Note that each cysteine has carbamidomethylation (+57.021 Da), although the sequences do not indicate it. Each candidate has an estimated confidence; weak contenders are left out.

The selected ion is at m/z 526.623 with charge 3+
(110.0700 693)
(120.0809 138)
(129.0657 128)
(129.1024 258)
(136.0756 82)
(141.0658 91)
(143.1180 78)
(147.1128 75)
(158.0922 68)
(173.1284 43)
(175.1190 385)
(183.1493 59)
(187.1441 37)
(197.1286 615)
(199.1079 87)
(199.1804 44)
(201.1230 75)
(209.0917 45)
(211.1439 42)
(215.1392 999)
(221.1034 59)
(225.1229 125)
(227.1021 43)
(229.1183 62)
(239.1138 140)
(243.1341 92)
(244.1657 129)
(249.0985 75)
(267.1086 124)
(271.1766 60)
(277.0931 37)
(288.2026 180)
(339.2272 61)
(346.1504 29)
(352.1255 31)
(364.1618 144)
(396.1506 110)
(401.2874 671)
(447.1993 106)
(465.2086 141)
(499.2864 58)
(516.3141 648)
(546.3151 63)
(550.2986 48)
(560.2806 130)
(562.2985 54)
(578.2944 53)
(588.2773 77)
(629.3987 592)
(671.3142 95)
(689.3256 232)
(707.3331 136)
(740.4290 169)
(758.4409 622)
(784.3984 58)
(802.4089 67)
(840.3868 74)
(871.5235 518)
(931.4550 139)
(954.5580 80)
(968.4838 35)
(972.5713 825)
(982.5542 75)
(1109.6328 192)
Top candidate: ELPEHTLELDLIR (99%)
Modified residues: none | Calculated monoisotopic mass: 1576.8461 Da | Intensity explained: 77% | Bonds covered: 10 of 12 | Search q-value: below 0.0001 | Protein: Heterogeneous nuclear ribonucleoprotein l (Hnrnp l), putative (C4QB35) | Organism: Schistosoma mansoni | Neutral mass: 1576.847 Da | Order not shown by the fragments: E1-L2, P3-E4
Interpreted peaks: 110.0700 immonium H; 158.0922 y1-NH3; 175.1190 y1; 183.1493 int. LP-CO; 199.1079 int. PE-CO; 201.1230 int. LD-CO; 209.0917 int. PE-H2O; 211.1439 int. LP; 215.1392 a2; 221.1034 int. HT-H2O; 225.1229 b2-H2O; 227.1021 int. PE; 229.1183 int. LD; 239.1138 int. HT; 243.1341 b2; 249.0985 int. EH-H2O; 267.1086 int. EH; 271.1766 y2-NH3; 288.2026 y2; 346.1504 int. PEH-H2O; 364.1618 int. PEH; 401.2874 y3; 465.2086 int. PEHT; 499.2864 y4-NH3; 516.3141 y4; 546.3151 y9-H2O++; 578.2944 int. PEHTL; 588.2773 b5-H2O; 629.3987 y5; 689.3256 b6-H2O; 707.3331 b6; 740.4290 y6-H2O; 758.4409 y6; 802.4089 b7-H2O; 871.5235 y7; 931.4550 b8-H2O; 954.5580 y8-H2O; 972.5713 y8; 1109.6328 y9

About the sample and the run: Organism of origin: Schistosoma mansoni. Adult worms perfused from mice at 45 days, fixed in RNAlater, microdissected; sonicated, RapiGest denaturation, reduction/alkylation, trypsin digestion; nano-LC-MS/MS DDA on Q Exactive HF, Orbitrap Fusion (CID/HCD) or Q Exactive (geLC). Sample conditions: material: esophageal fragment; time: adult, 45 days after mouse infection. Digestion: trypsin.